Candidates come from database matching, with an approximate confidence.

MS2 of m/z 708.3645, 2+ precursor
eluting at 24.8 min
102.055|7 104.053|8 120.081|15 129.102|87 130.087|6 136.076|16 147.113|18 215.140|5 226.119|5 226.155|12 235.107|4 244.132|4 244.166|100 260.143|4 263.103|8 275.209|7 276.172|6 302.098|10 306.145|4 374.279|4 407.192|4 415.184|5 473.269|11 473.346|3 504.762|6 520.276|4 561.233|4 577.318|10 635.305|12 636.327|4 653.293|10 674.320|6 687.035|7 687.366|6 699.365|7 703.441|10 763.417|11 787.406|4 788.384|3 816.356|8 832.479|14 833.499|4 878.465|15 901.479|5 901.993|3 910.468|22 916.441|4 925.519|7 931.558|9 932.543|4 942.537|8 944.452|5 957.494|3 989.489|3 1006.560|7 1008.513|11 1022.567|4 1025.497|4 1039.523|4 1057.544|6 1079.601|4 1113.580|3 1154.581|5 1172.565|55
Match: FDFKDYKIDPK
Confidence: confident
Calculated mass: 1414.7133 Da; Bond coverage: 9 of 10; Source protein: Indolepyruvate oxidoreductase subunit IorA (iorA2, Q6LZB6); Location: 518-528; Organism: Methanococcus maripaludis; Precursor neutral mass: 1414.714 Da
Peak annotations: 120.081 -> immonium F | 129.102 -> y1-H2O | 130.087 -> y1-NH3 | 136.076 -> immonium Y | 147.113 -> y1 | 226.155 -> y2-H2O | 235.107 -> a2 | 244.166 -> y2 | 263.103 -> b2 | 276.172 -> int. FK | 407.192 -> int. KDY | 520.276 -> int. DYKI | 577.318 -> y9^2 | 635.305 -> b10^2 | 653.293 -> b5 | 699.365 -> precursor-H2O^2 | 816.356 -> b6 | 878.465 -> y7 | 944.452 -> b7 | 1006.560 -> y8 | 1039.523 -> b8-H2O | 1057.544 -> b8 | 1172.565 -> b9

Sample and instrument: Species in the dataset: Nitratidesulfovibrio vulgaris str. Hildenborough and Methanococcus maripaludis S2. Experimental condition: treatment: monoculture; material: whole cells; medium: CCMA medium, anaerobic, 37 °C; time: stationary phase. enzyme=trypsin. MS instrument: Orbitrap Exploris 480 | fragmentation: HCD.